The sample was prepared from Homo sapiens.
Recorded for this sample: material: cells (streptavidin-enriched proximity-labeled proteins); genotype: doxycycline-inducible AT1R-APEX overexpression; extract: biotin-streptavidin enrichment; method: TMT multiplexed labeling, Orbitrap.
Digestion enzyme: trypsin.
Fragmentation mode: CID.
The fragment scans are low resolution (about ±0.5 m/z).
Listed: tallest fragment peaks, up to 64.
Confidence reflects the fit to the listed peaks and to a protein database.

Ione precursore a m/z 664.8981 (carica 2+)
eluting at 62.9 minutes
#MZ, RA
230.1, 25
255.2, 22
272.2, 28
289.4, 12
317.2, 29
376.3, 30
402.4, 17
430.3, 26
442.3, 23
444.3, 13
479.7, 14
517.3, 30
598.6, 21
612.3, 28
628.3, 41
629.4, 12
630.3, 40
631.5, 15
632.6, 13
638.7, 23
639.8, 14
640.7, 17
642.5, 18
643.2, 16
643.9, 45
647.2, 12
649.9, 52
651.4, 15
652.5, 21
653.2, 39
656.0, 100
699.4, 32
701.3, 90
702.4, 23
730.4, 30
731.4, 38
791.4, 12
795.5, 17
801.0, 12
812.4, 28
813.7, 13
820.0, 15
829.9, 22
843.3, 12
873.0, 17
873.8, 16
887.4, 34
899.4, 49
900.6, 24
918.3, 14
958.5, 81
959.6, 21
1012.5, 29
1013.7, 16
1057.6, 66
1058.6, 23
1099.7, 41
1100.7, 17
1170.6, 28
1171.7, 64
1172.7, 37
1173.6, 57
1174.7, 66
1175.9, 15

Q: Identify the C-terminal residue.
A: R = arginine.

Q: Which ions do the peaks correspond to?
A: 272.2 (y(2) +PR); 442.3 (y(4) +AV); 628.3 (y(5) +W); 699.4 (y(6) +A); 812.4 (y(7) +L); 899.4 (y(8) +S); 1012.5 (y(9) +L); 317.2 (b(1) +(tmt)-S); 430.3 (b(2) +L); 517.3 (b(3) +S); 630.3 (b(4) +L); 701.3 (b(5) +A); 887.4 (b(6) +W); 958.5 (b(7) +A); 1057.6 (b(8) +V); 612.3 (b(4)-H2O); 656.0 (precursor-H2O++); 629.4 (y(5) 13C); 631.5 (b(4) 13C); 702.4 (b(5) 13C); 900.6 (y(8) 13C); 959.6 (b(7) 13C); 1013.7 (y(9) 13C); 1058.6 (b(8) 13C)

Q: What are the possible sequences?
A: {"(tmt)-SLSLAWAVPR": 0.99}

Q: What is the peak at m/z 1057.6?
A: The ion observed at m/z 1057.6 is b(8). It represents the first 8 residues (SLSLAWAV), charge 1+.

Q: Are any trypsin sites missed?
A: The peptide contains none.